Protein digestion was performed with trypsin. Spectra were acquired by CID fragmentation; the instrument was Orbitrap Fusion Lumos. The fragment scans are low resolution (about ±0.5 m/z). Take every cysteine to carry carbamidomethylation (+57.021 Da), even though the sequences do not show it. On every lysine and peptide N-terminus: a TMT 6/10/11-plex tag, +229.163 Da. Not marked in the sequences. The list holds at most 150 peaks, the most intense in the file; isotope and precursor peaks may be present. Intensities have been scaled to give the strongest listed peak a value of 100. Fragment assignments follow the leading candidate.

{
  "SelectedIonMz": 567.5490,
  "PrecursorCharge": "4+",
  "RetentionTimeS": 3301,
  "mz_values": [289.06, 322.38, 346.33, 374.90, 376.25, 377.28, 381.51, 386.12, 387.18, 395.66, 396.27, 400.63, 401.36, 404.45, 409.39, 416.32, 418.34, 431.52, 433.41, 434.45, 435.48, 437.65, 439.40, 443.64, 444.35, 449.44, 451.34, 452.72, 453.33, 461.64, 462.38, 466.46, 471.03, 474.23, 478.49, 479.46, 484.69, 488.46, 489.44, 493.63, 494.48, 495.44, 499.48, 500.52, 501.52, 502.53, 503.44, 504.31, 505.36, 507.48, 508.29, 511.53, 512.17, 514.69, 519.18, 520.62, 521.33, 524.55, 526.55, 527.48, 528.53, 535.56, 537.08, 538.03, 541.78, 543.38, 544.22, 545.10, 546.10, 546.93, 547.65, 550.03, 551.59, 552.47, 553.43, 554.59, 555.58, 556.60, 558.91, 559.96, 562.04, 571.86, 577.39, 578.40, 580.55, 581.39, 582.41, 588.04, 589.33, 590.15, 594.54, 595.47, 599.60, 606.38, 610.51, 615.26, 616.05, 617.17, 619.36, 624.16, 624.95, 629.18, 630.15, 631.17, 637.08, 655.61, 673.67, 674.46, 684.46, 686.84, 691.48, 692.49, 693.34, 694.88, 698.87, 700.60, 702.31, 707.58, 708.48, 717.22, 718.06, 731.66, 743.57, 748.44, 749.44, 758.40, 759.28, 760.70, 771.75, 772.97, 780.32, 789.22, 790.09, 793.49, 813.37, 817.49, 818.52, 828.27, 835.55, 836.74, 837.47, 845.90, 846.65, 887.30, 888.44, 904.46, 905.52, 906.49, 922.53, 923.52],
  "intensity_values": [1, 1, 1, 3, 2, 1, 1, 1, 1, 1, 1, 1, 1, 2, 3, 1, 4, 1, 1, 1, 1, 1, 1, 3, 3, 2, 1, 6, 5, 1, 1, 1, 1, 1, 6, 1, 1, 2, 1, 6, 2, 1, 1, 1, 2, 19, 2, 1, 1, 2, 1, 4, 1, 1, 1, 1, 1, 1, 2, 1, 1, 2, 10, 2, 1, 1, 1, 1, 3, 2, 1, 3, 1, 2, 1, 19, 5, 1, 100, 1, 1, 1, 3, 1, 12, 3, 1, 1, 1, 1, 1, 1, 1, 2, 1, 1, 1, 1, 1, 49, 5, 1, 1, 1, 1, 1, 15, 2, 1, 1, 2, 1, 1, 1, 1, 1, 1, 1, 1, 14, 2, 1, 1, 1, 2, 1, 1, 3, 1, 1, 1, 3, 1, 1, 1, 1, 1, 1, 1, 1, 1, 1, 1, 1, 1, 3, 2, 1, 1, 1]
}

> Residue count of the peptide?
It has 19 residues.

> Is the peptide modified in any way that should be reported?
No, nothing to report.

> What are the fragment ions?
[(537.08, "y9++"), (580.55, "y10++"), (624.16, "y11++"), (673.67, "y12++"), (577.39, "b3+"), (554.59, "b9++"), (904.46, "b7-H2O+"), (717.22, "y13++ or y6-NH3+"), (578.40, "b3+ iso1")]

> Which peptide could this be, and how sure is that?
  TFVNGSSVSSPIQLHHGDR (99%)

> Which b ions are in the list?
b3 and b9.

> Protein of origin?
Kinesin-like protein KIF13B (KIF13B, Q9NQT8), residues 513 to 531.